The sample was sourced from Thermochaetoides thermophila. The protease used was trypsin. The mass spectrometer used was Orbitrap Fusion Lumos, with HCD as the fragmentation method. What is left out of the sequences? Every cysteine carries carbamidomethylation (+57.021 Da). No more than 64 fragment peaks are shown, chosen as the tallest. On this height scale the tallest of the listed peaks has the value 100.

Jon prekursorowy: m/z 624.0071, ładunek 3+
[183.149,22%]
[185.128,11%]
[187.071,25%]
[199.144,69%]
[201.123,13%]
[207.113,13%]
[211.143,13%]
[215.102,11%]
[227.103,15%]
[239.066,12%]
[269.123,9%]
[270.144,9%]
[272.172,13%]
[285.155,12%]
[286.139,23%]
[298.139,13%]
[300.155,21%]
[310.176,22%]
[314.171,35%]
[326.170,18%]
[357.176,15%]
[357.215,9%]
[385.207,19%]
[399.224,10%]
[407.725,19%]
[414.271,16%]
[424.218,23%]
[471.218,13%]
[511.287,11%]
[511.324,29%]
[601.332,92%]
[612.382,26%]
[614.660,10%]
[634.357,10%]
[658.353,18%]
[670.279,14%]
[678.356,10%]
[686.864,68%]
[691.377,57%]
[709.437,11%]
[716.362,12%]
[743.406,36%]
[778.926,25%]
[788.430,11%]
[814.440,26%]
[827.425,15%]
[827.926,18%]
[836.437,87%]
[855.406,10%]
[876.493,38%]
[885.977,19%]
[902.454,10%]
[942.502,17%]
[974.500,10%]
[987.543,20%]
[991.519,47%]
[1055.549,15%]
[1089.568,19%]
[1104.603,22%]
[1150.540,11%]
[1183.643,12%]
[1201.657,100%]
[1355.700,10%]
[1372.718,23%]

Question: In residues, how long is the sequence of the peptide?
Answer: 18 residues.

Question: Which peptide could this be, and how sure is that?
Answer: {"VVDALGNPIDGKGPINYK": "99%"}

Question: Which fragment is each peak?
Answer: [(310.176, "y2"), (424.218, "y3"), (634.357, "y5"), (691.377, "y6"), (876.493, "y8"), (991.519, "y9"), (1104.603, "y10"), (1201.657, "y11"), (601.332, "y11^2"), (658.353, "y12^2"), (1372.718, "y13"), (686.864, "y13^2"), (743.406, "y14^2"), (778.926, "y15^2"), (836.437, "y16^2"), (885.977, "y17^2"), (199.144, "b2"), (314.171, "b3"), (385.207, "b4"), (974.500, "y9-NH3"), (1183.643, "y11-H2O"), (1355.700, "y13-NH3"), (678.356, "y13-NH3^2"), (827.425, "y16-H2O^2"), (827.926, "y16-NH3^2"), (357.215, "a4"), (183.149, "int(PI-CO)"), (185.128, "int(AL)"), (187.071, "int(DA)"), (211.143, "int(PI)"), (215.102, "int(VD)"), (269.123, "int(GNP)"), (285.155, "int(LGN)"), (286.139, "int(VDA)"), (300.155, "int(DAL)"), (326.170, "int(PID)"), (357.176, "int(DALG)"), (399.224, "int(VDAL)"), (511.287, "int(PIDGK)")]

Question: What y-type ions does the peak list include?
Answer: y2, y3, y5, y6, y8, y9, y10, y11, y12, y13, y14, y15, y16 and y17.

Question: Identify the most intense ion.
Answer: The peak at m/z 1201.657 is assigned to y11, which represents the last 11 residues (PIDGKGPINYK), charge 1+.

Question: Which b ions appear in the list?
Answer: b2, b3 and b4.

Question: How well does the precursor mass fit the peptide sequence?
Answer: The expected m/z is 624.0071, making the error -0.1 ppm.